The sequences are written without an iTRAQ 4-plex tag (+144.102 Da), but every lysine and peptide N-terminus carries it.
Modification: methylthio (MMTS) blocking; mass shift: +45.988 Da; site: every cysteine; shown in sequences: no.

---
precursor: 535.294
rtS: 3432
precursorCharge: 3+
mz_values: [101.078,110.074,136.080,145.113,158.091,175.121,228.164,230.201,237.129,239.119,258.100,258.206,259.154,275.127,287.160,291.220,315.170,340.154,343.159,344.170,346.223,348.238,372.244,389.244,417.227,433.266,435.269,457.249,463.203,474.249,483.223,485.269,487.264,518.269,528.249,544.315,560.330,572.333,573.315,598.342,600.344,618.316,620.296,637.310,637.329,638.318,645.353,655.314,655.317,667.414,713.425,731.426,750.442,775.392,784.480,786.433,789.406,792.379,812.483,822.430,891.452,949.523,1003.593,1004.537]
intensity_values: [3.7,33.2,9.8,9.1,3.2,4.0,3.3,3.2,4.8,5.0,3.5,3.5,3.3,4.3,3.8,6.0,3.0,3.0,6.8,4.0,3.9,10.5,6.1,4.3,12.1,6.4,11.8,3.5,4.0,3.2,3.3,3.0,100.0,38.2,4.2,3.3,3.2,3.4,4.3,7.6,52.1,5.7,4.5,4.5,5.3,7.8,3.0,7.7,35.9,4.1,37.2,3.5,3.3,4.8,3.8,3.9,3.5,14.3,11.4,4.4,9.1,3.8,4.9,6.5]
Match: LNDILVHHTGQGR
Match probability: 0.99
Competing matches: none in contention
Elemental formula: C66[13C]3H114N23[15N]O20
Theoretical neutral mass: 1602.8712 Da
Share of listed intensity explained: 61%
Taxon: Acidithiobacillus ferrooxidans
Precursor neutral mass: 1602.860 Da
Fragment annotation: 110.074 (imm. H), 158.091 (y1-NH3), 175.121 (y1), 230.201 (a1), 275.127 (internal HH), 343.159 (internal NDI), 417.227 (y4), 487.264 (b3), 518.269 (y5), 600.344 (b4), 637.310 (y6-H2O), 655.317 (y6), 713.425 (b5), 792.379 (y7), 891.452 (y8), 1004.537 (y9)

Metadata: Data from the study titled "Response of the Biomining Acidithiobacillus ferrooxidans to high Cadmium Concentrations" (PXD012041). The sample analysed here came from Acidithiobacillus ferrooxidans ATCC 53993. Experimental condition: strain: ATCC 53993; material: cells; itraq mix: control (114), adapted to 100 mM CdSO4 (115), 60 min shock in 75 mM CdSO4 (116). Digestion protease: trypsin. The experiment used TripleTOF 5600 as its mass spectrometer.